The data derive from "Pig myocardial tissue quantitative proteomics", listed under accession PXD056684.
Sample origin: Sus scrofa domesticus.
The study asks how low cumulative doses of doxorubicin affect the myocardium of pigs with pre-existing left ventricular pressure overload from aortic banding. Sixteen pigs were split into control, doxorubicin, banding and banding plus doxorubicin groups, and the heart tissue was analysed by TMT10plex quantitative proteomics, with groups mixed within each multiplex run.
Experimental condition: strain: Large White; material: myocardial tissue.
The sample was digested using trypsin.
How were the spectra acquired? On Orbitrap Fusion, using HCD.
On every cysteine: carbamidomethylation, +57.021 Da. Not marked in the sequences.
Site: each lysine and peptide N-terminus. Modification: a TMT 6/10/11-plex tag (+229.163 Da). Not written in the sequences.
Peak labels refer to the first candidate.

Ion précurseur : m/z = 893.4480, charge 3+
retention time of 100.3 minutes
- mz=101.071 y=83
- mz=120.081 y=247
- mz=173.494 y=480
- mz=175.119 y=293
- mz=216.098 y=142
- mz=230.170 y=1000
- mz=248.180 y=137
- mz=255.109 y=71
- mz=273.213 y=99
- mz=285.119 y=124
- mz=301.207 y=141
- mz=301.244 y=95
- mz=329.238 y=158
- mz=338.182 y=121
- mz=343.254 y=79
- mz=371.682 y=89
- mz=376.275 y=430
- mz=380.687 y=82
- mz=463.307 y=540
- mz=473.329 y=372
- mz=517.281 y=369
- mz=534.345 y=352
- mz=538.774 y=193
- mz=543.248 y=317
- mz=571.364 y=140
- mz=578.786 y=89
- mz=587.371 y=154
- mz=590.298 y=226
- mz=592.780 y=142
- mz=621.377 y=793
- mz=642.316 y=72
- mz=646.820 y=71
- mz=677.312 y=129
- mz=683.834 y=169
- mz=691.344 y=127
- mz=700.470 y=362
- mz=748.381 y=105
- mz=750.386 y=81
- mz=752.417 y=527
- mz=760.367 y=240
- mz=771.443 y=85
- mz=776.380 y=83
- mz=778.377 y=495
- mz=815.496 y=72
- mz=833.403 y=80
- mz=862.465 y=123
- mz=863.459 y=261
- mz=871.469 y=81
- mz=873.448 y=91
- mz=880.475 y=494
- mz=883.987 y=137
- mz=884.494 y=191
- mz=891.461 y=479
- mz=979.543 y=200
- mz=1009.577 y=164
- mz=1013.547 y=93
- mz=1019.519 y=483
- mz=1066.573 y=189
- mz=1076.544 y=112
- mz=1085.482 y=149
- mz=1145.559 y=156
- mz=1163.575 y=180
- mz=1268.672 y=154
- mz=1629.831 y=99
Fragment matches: 376.275 = y1 +K | 463.307 = y2 +S | 534.345 = y3 +A | 621.377 = y4 +S | 752.417 = y5 +M | 880.475 = y6 +Q | 979.543 = y7 +V | 1066.573 = y8 +S | 590.298 = b4 | 691.344 = b5 +T | 778.377 = b6 +S | 891.461 = b7 +L | 1019.519 = b8 +Q | 1076.544 = b9 +G | 1163.575 = b10 +S | 862.465 = y6-H2O | 760.367 = b6-H2O | 873.448 = b7-H2O | 1145.559 = b10-H2O | 750.386 = a6 | 216.098 = internal SQ | 101.071 = immonium Q | 120.081 = immonium F | 230.170 = tag ion
Top candidate: TSGDTSLQGSFSSQSVQMSASK
Reliability: 0.99
Modifications: only the fixed ones; Elemental formula: C105[13C]8H186N28[15N]2O42S; Monoisotopic mass: 2677.3271 Da; Error: -1.8 ppm; Intensity explained: 55%; Backbone bonds with an ion: 15 of 21; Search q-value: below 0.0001; Observed mass: 2677.322 Da; Order not fixed by the main ion series: T1-D4, F11-Q14
Likely also present: ATDCVGHDVVTLLR/2 at m/z 892.98, with 175.119 = y1 | 517.281 = b3 | 677.312 = b4 | 700.470 = y6 | 776.380 = b5 | 815.496 = y7 | 833.403 = b6 | 1009.577 = y9 | 1085.482 = b8 | 1268.672 = y11